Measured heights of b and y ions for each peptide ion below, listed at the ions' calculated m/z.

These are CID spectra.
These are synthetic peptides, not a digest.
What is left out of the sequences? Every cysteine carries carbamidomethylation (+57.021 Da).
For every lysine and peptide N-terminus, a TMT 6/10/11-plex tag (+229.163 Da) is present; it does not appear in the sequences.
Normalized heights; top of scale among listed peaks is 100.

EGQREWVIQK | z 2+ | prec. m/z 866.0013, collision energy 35
| 359.213 | 4 | <b1>
| 376.276 | 17 | <y1>
| 416.234 | 1 | <b2>
| 504.334 | 19 | <y2>
| 544.293 | 3 | <b3>
| 557.796 | 1 | <b7(2+)>
| 594.359 | 2 | <y7(2+)>
| 614.338 | 2 | <b8(2+)>
| 617.418 | 20 | <y3>
| 658.388 | 11 | <y8(2+)>
| 678.367 | 8 | <b9(2+)>
| 686.899 | 100 | <y9(2+)>
| 700.394 | 7 | <b4>
| 716.487 | 7 | <y4>
| 829.437 | 12 | <b5>
| 902.566 | 17 | <y5>
| 1015.516 | 7 | <b6>
| 1031.609 | 11 | <y6>
| 1114.584 | 13 | <b7>
| 1187.710 | 2 | <y7>
| 1227.668 | 18 | <b8>
| 1355.727 | 21 | <b9>
| 1372.790 | 7 | <y9>

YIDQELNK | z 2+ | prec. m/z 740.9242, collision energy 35
| 366.726 | 1 | <y4(2+)>
| 376.276 | 19 | <y1>
| 393.234 | 18 | <b1>
| 430.756 | 3 | <y5(2+)>
| 488.269 | 2 | <y6(2+)>
| 490.319 | 13 | <y2>
| 506.318 | 12 | <b2>
| 544.811 | 1 | <y7(2+)>
| 603.403 | 27 | <y3>
| 621.345 | 100 | <b3>
| 749.403 | 5 | <b4>
| 860.504 | 60 | <y5>
| 878.446 | 22 | <b5>
| 975.531 | 23 | <y6>
| 991.530 | 12 | <b6>
| 1088.615 | 26 | <y7>
| 1105.573 | 13 | <b7>

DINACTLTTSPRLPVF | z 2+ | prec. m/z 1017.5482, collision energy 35
| 345.197 | 53 | <b1>
| 362.207 | 6 | <y3>
| 458.281 | 27 | <b2>
| 475.292 | 8 | <y4>
| 572.324 | 59 | <b3>
| 616.356 | 3 | <y11(2+)>
| 631.393 | 6 | <y5>
| 643.361 | 38 | <b4>
| 696.371 | 2 | <y12(2+)>
| 728.445 | 80 | <y6>
| 731.890 | 5 | <y13(2+)>
| 780.406 | 100 | <b12(2+)>
| 788.911 | 4 | <y14(2+)>
| 803.392 | 38 | <b5>
| 815.477 | 63 | <y7>
| 836.948 | 43 | <b13(2+)>
| 845.453 | 7 | <y15(2+)>
| 885.474 | 15 | <b14(2+)>
| 904.440 | 53 | <b6>
| 916.525 | 48 | <y8>
| 935.009 | 69 | <b15(2+)>
| 1017.524 | 6 | <b7>
| 1118.571 | 37 | <b8>
| 1130.657 | 37 | <y10>
| 1219.619 | 17 | <b9>
| 1231.704 | 49 | <y11>
| 1306.651 | 25 | <b10>
| 1391.735 | 56 | <y12>
| 1403.704 | 2 | <b11>
| 1462.772 | 42 | <y13>
| 1559.805 | 12 | <b12>
| 1576.815 | 51 | <y14>
| 1672.889 | 10 | <b13>
| 1689.899 | 37 | <y15>
| 1769.942 | 2 | <b14>